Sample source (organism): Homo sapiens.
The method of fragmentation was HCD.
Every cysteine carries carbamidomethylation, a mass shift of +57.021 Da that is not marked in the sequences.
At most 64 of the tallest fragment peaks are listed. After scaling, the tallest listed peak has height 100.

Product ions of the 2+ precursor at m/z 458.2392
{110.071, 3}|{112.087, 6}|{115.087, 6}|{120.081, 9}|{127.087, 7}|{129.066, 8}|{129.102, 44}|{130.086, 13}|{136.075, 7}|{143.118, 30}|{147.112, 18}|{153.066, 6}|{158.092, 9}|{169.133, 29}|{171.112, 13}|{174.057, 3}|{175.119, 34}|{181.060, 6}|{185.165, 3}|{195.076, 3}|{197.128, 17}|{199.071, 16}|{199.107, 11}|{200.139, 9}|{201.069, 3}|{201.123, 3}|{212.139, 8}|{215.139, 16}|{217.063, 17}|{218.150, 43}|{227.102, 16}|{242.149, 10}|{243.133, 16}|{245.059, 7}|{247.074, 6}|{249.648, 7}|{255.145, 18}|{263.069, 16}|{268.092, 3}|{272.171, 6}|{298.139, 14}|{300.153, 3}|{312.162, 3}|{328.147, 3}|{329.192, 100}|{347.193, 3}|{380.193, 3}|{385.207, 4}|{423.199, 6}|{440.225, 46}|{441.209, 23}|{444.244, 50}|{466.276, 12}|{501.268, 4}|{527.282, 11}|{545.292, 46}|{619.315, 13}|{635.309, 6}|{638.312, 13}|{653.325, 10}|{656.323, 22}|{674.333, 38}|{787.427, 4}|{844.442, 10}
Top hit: AGLETPEAK
Conf.: 0.90
Modified residues: none | Calculated monoisotopic mass: 914.4709 Da | Error: -7.7 ppm | Intensity explained: 37% | Backbone bonds with an ion: 8 of 8 | Protein match: Bifunctional glutamate/proline--tRNA ligase (EPRS1, P07814) | Position in protein: 894-902 | Organism: Homo sapiens | Neutral mass: 914.464 Da | Residues whose order the peaks leave open: none
Annotated peaks:
y4 444.244
y5 545.292
y1-18 129.102
y2 218.150
y6 674.333
y6-18 656.323
y1 147.112
int. PEA 298.139
y1-17 130.086
y5-18 527.282
y8 844.442
b3 242.149
y2-18 200.139
b2 129.066
y7-18^2 385.207
int. GLE 300.153
int. ETP 328.147
y3 347.193
y2-17 201.123